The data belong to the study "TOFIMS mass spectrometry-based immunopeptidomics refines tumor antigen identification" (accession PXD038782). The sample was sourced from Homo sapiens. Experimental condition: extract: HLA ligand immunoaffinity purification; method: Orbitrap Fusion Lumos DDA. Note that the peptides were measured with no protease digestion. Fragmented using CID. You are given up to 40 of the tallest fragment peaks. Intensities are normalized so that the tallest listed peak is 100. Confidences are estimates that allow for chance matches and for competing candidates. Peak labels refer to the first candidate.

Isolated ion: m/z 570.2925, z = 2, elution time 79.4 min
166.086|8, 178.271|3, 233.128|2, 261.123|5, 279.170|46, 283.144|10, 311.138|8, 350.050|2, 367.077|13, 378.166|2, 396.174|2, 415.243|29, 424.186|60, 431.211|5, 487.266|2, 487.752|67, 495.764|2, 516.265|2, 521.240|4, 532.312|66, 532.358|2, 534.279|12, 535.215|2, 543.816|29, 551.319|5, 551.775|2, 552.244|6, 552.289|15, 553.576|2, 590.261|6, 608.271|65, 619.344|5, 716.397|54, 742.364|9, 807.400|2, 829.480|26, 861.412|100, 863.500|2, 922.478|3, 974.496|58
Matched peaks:
- 166.09: y1 +F
- 279.17: y2 +L
- 532.31: y5 +PGV
- 619.34: y6 +S
- 716.40: y7 +P
- 261.12: b2 +PY
- 424.19: b3 +Y
- 521.24: b4 +P
- 608.27: b5 +S
- 861.41: b8 +PGV
- 974.50: b9 +L
- 590.26: b5-H2O
- 233.13: a2
- 551.32: internal-PSPGVL
Peptide call: PYYPSPGVLF
Estimated confidence: 99%
Modifications: none; Elemental formula: C58H78N10O14; Share of listed intensity explained: 65%; Bonds covered: 6 of 9; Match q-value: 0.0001; From protein: Heterochromatin protein 1-binding protein 3 (HP1BP3, Q5SSJ5); Precursor neutral mass: 1138.570 Da; Residues the ladder does not order: P1-Y2, P6-V8